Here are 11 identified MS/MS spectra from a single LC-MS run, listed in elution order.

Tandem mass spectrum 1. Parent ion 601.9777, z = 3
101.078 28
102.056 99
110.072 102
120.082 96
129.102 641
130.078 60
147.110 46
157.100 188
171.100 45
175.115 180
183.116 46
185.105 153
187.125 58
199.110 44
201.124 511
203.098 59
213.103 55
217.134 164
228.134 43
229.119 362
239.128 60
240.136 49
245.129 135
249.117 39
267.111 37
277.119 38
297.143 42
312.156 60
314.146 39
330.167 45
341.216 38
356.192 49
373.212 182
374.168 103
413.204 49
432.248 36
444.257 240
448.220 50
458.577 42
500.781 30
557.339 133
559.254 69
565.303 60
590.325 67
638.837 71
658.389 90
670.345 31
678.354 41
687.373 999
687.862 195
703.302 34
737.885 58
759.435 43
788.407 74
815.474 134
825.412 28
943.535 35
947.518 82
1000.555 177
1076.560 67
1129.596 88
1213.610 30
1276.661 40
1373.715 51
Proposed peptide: VETTPFEGQKPGTSGLR (very strong)
Mods: none; Theoretical neutral mass: 1802.9163 Da; Matched intensity: 51%; Order taken from the database: V1-E2, G12-R17
Fragment annotation:
* 102.056 = Imm-E
* 120.082 = Imm-F
* 201.124 = a2
* 217.134 = int(PF-CO)
* 229.119 = b2
* 245.129 = int(PF)
* 277.119 = int(FE)
* 312.156 = b3-H2O
* 330.167 = b3
* 413.204 = b4-H2O
* 500.781 = y10^2
* 559.254 = int(PFEGQ)
* 565.303 = y11^2
* 590.325 = y6
* 638.837 = y12^2
* 670.345 = y7-NH3
* 678.354 = y13-H2O^2
* 687.373 = y7
* 737.885 = y14^2
* 788.407 = y15^2
* 815.474 = y8
* 943.535 = y9
* 1000.555 = y10
* 1129.596 = y11
* 1276.661 = y12
* 1373.715 = y13

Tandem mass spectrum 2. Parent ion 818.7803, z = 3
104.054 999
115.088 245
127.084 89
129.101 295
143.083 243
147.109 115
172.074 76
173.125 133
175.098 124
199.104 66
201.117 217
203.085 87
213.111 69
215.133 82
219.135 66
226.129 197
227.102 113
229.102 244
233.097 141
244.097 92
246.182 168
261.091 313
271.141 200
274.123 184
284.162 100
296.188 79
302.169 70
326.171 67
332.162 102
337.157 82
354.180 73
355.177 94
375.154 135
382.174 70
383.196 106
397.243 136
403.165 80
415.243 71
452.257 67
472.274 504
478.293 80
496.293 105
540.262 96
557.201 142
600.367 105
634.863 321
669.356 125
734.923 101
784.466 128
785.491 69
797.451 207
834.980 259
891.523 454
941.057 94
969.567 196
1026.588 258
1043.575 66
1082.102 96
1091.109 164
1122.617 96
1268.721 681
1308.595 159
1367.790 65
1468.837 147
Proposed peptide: AAMENGVLTVTVPKEEGKKPEVK (very strong)
Mods: none; Theoretical neutral mass: 2453.3200 Da; Matched intensity: 69%; From protein: Uncharacterized protein (KY290_011465, A0ABQ7W2Q9); Location: 127-149; Species: Solanum tuberosum; Order taken from the database: T9-V10, P13-K14, G17-K18, P20-E21, V22-K23
Fragment annotation:
* 104.054 = Imm-M
* 115.088 = a2
* 129.101 = y1-H2O
* 143.083 = b2
* 203.085 = int(AM)
* 227.102 = int(PE)
* 233.097 = int(ME-CO)
* 246.182 = y2
* 261.091 = int(ME)
* 271.141 = int(NGV)
* 274.123 = b3
* 284.162 = int(TVT-H2O)
* 302.169 = int(TVT)
* 326.171 = int(PEV)
* 397.243 = int(VTVP)
* 403.165 = b4
* 472.274 = y4
* 557.201 = b6-NH3
* 600.367 = y5
* 634.863 = y11^2
* 669.356 = int(PKEEGK)
* 734.923 = y13^2
* 785.491 = y7
* 834.980 = y15^2
* 891.523 = y16^2
* 941.057 = y17^2
* 969.567 = y18^2
* 1026.588 = y19^2
* 1043.575 = y9
* 1082.102 = y20-H2O^2
* 1091.109 = y20^2
* 1268.721 = y11
* 1367.790 = y12
* 1468.837 = y13

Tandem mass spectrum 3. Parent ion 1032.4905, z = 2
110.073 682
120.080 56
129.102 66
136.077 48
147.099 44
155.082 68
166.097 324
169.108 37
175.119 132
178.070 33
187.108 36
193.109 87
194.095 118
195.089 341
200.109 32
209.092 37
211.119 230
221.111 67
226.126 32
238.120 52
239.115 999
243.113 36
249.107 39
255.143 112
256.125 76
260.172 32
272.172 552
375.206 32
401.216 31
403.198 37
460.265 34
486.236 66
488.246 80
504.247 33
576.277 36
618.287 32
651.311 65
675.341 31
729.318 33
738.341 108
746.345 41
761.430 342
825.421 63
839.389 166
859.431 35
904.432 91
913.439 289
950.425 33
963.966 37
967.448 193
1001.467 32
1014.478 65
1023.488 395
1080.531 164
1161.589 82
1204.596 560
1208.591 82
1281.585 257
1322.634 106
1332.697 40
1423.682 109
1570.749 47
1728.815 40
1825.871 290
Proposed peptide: HTPGTFTNQLQTSYSEPR (very strong)
Mods: none; Theoretical neutral mass: 2062.9708 Da; Matched intensity: 62%; Order taken from the database: G4-T5
Fragment annotation:
* 110.073 = Imm-H
* 120.080 = Imm-F
* 136.077 = Imm-Y
* 155.082 = int(PG)
* 175.119 = y1
* 211.119 = a2
* 239.115 = b2
* 255.143 = y2-NH3
* 272.172 = y2
* 401.216 = y3
* 403.198 = int(PGTF)
* 488.246 = y4
* 504.247 = int(PGTFT)
* 618.287 = int(PGTFTN)
* 651.311 = y5
* 738.341 = y6
* 839.389 = y7
* 904.432 = y16-H2O^2
* 913.439 = y16^2
* 950.425 = y8-NH3
* 963.966 = y17^2
* 967.448 = y8
* 1023.488 = p-H2O^2
* 1080.531 = y9
* 1208.591 = y10
* 1322.634 = y11
* 1423.682 = y12
* 1570.749 = y13
* 1728.815 = y15
* 1825.871 = y16

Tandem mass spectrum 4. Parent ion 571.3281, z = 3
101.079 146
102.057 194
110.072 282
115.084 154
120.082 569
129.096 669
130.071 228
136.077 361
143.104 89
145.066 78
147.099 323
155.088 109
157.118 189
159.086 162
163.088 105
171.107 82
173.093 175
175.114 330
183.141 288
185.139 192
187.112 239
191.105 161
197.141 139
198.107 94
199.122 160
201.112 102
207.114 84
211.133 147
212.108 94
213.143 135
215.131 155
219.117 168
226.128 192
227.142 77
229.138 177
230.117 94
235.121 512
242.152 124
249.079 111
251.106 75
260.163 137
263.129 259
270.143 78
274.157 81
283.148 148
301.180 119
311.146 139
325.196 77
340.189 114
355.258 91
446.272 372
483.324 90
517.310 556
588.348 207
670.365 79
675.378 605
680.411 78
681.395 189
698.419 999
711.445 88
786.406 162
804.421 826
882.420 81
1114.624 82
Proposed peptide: KIIGATNPLESAAGTIR (strong)
Mods: none; Theoretical neutral mass: 1710.9628 Da; Matched intensity: 32%; From protein: Nucleoside diphosphate kinase (KY290_019527, A0ABQ7VHA0); Location: 86-102; Species: Solanum tuberosum; Order taken from the database: K1-A5, T6-N7, P8-L9, G14-R17
Fragment annotation:
* 242.152 = int(IGA)
* 340.189 = int(PLE)
* 446.272 = y4
* 483.324 = b5
* 517.310 = y5
* 588.348 = y6
* 675.378 = y7
* 680.411 = b7-H2O
* 681.395 = b7-NH3
* 698.419 = b7
* 786.406 = y8-H2O
* 804.421 = y8

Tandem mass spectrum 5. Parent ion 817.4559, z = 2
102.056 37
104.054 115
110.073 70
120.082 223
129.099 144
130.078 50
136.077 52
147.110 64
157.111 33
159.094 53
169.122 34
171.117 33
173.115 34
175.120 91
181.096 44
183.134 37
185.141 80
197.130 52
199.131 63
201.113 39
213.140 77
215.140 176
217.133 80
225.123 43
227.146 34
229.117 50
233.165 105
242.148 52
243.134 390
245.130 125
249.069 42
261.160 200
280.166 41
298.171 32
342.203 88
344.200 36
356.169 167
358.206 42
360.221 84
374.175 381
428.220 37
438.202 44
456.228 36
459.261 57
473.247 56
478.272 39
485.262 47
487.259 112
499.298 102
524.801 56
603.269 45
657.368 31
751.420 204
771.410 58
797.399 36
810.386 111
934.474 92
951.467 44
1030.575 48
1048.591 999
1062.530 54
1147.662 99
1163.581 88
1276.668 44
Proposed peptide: ELMLVPTVPHASLAR (strong)
Mods: none; Theoretical neutral mass: 1632.9021 Da; Matched intensity: 53%; Order taken from the database: E1-L2, P6-V8, P9-A14
Fragment annotation:
* 102.056 = a1
* 104.054 = Imm-M
* 110.073 = Imm-H
* 175.120 = y1
* 197.130 = int(VP)
* 215.140 = a2
* 225.123 = b2-H2O
* 243.134 = b2
* 344.200 = int(MLV)
* 356.169 = b3-H2O
* 374.175 = b3
* 459.261 = a4
* 487.259 = b4
* 499.298 = y5-H2O
* 524.801 = y10^2
* 751.420 = y7
* 1030.575 = y10-H2O
* 1048.591 = y10
* 1147.662 = y11
Probable second peptide in the scan: IFVLTQYNSAPLNR, charge 2, m/z 818.45; its peaks: b2 261.160, y6 657.368, y7 771.410, y8 934.474, y9 1062.530, y10 1163.581, y11 1276.668

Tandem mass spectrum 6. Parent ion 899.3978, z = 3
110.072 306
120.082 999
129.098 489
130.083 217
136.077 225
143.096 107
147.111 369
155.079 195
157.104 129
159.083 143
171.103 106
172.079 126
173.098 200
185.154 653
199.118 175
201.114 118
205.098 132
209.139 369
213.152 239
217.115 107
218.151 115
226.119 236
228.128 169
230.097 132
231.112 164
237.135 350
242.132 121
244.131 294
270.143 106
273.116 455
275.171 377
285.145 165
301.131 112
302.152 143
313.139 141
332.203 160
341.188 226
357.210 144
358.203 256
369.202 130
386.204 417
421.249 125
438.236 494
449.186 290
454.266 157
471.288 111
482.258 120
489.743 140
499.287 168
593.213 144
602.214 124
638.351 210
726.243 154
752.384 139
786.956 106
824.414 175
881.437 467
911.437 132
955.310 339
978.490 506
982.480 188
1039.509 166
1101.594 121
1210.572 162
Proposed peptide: VIPGFM[+15.9949]C[+45.9877]QGGDFTAGNGTGGESIYGAK (strong)
Mods: oxidation on M6 and methylthio (MMTS) blocking on C7; Theoretical neutral mass: 2695.1717 Da; Matched intensity: 31%; Order taken from the database: V1-A14, G15-N16, G20-E21, S22-I23
Fragment annotation:
* 120.082 = Imm-F
* 136.077 = Imm-Y
* 147.111 = y1
* 218.151 = y2
* 275.171 = y3
* 302.152 = int(PGF)
* 438.236 = y4
* 449.186 = int(PGFM[+15.9949])
* 638.351 = y6
* 726.243 = int(PGFM[+15.9949]C[+45.9877]Q)
* 824.414 = y8
* 881.437 = y9
* 982.480 = y10
* 1039.509 = y11
* 1210.572 = y13

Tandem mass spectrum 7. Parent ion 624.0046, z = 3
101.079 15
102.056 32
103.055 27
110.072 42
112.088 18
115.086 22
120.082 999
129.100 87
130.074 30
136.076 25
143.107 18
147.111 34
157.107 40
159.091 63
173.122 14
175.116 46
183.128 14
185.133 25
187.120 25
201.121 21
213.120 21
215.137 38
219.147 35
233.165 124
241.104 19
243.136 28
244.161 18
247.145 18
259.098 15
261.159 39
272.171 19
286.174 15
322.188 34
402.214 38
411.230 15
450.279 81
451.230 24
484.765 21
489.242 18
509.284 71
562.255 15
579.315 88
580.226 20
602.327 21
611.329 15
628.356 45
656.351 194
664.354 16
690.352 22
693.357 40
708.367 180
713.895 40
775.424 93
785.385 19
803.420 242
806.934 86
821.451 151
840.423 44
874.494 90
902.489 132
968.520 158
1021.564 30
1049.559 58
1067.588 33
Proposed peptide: RPPSAFFVFLEEFRK (very strong)
Mods: none; Theoretical neutral mass: 1868.9937 Da; Matched intensity: 71%; Order taken from the database: R1-A5, F13-R14
Fragment annotation:
* 102.056 = Imm-E
* 112.088 = Imm-R-NH3
* 120.082 = Imm-F
* 147.111 = y1
* 233.165 = int(FL-CO)
* 247.145 = int(FV)
* 261.159 = int(FL)
* 402.214 = b7^2
* 411.230 = y6^2
* 450.279 = y3
* 484.765 = y7^2
* 509.284 = b5
* 628.356 = a6
* 656.351 = b6
* 690.352 = y5-H2O
* 708.367 = y5
* 775.424 = a7
* 803.420 = b7
* 821.451 = y6
* 874.494 = a8
* 902.489 = b8
* 968.520 = y7
* 1021.564 = a9
* 1049.559 = b9
* 1067.588 = y8

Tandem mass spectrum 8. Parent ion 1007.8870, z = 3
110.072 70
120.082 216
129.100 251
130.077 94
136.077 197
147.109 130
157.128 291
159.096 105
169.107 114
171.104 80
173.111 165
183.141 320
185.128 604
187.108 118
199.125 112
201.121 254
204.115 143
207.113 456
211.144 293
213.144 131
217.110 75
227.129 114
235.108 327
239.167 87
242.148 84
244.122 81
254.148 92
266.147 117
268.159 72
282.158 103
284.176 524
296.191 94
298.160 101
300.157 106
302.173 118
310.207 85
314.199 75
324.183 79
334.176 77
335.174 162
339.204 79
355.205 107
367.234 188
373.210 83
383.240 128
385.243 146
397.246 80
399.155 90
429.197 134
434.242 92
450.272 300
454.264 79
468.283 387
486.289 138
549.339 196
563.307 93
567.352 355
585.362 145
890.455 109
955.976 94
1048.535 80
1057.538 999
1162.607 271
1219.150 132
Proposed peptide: AIVTTVIPIPPEEEKELKETLQEVMGK (strong)
Mods: none; Theoretical neutral mass: 3020.6355 Da; Matched intensity: 37%; From protein: ATP synthase subunit O, mitochondrial (LOC102592995, M1A9C1); Location: 165-191; Species: Solanum tuberosum; Order taken from the database: A1-I2, V3-T4, I7-I9, P10-L17, K18-E23, M25-K27
Fragment annotation:
* 129.100 = y1-H2O
* 185.128 = b2
* 187.108 = y2-NH3
* 302.173 = int(VTT)
* 335.174 = y3
* 367.234 = b4-H2O
* 385.243 = b4
* 434.242 = y4
* 468.283 = b5-H2O
* 486.289 = b5
* 567.352 = b6-H2O
* 585.362 = b6
* 1048.535 = y18-H2O^2
* 1057.538 = y18^2
* 1162.607 = y10
* 1219.150 = y21^2

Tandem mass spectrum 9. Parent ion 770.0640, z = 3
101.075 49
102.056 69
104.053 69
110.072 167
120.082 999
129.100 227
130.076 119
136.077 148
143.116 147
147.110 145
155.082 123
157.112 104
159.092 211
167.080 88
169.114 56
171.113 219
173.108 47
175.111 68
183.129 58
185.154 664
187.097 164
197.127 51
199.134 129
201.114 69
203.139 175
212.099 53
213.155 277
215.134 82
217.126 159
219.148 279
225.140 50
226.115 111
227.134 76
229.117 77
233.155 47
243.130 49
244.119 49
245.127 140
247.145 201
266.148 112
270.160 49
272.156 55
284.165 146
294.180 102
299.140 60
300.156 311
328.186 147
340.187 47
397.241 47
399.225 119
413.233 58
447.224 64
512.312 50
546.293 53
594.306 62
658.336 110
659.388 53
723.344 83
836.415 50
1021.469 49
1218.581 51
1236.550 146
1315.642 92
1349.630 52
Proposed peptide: FVITGGTLGFPGPNNIENWFK (strong)
Mods: none; Theoretical neutral mass: 2307.1688 Da; Matched intensity: 30%; From protein: Stigma expressed protein (KY290_018060, A0ABQ7VD43); Location: 146-166; Species: Solanum tuberosum; Order taken from the database: F1-V2, I3-F10, G12-N15, N18-W19
Fragment annotation:
* 102.056 = Imm-E
* 120.082 = Imm-F
* 147.110 = y1
* 159.092 = Imm-W
* 219.148 = a2
* 247.145 = b2
* 294.180 = y2
* 594.306 = y4
* 658.336 = y11^2
* 723.344 = y5
* 836.415 = y6
* 1218.581 = y10
* 1315.642 = y11

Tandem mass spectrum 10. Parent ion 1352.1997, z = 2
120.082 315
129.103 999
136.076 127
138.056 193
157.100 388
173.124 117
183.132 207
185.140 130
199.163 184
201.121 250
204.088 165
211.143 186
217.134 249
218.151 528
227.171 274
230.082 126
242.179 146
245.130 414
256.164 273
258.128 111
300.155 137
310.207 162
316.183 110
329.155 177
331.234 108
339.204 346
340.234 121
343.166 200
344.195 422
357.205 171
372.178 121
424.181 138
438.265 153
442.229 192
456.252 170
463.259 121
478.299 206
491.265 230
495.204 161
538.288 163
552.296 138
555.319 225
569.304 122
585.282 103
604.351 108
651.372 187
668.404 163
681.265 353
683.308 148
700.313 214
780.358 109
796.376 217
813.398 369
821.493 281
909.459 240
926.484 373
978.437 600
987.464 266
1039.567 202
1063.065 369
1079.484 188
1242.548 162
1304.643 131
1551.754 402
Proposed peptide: LLIDNVEELLPIVYTPTVGEAC[+45.9877]QK (strong)
Mods: methylthio (MMTS) blocking on C22; Theoretical neutral mass: 2702.3911 Da; Matched intensity: 30%; Order taken from the database: L1-E8, P11-V13, P16-V18, G19-E20, A21-K24
Fragment annotation:
* 129.103 = y1-H2O
* 136.076 = Imm-Y
* 300.155 = int(TPT)
* 372.178 = int(EEL)
* 442.229 = int(IDNV)
* 495.204 = y4
* 651.372 = b6-NH3
* 681.265 = y6
* 909.459 = b8-NH3
* 926.484 = b8
* 978.437 = y9
* 1039.567 = b9
* 1079.484 = y10
* 1242.548 = y11
* 1551.754 = y14

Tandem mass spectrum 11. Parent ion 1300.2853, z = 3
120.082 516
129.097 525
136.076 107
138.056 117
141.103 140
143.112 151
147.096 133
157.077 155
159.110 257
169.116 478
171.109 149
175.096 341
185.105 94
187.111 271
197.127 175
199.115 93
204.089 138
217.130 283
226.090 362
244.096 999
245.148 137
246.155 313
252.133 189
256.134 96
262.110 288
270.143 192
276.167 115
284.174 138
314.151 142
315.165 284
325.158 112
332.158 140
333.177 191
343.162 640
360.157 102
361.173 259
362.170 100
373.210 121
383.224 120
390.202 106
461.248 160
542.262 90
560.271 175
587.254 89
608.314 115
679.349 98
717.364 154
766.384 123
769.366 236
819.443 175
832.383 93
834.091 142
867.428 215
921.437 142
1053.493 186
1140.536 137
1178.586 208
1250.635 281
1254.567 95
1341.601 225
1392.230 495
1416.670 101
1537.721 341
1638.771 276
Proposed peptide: SSSVFDPFSIDVFDPFKELGFPVSNSGETSAFANTR (strong)
Mods: none; Theoretical neutral mass: 3897.8374 Da; Matched intensity: 44%; From protein: SHSP domain-containing protein (KY290_029336, A0ABQ7UKG2); Location: 13-48; Species: Solanum tuberosum; Order taken from the database: S1-V4, F5-D6, P7-I10, D11-D14, P15-F21, P22-V23, G27-E28, T35-R36
Fragment annotation:
* 120.082 = Imm-F
* 244.096 = b3-H2O
* 276.167 = y2
* 314.151 = int(PFS-H2O)
* 332.158 = int(PFS)
* 333.177 = a4
* 343.162 = b4-H2O
* 360.157 = int(FDP)
* 361.173 = b4
* 362.170 = int(VFD)
* 390.202 = y3
* 461.248 = y4
* 560.271 = int(PFSID)
* 608.314 = y5
* 679.349 = y6
* 766.384 = y7
* 769.366 = y15^2
* 867.428 = y8
* 1053.493 = y10
* 1140.536 = y11
* 1178.586 = y22^2
* 1254.567 = y12
* 1341.601 = y13
* 1416.670 = y26^2
* 1537.721 = y15
* 1638.771 = y30^2

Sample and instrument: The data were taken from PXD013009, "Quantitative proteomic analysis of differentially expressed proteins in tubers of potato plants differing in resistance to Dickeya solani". The sample is from Solanum tuberosum. Experimental condition: material: tuber tissue. Proteins were digested with trypsin. Measured on Q Exactive.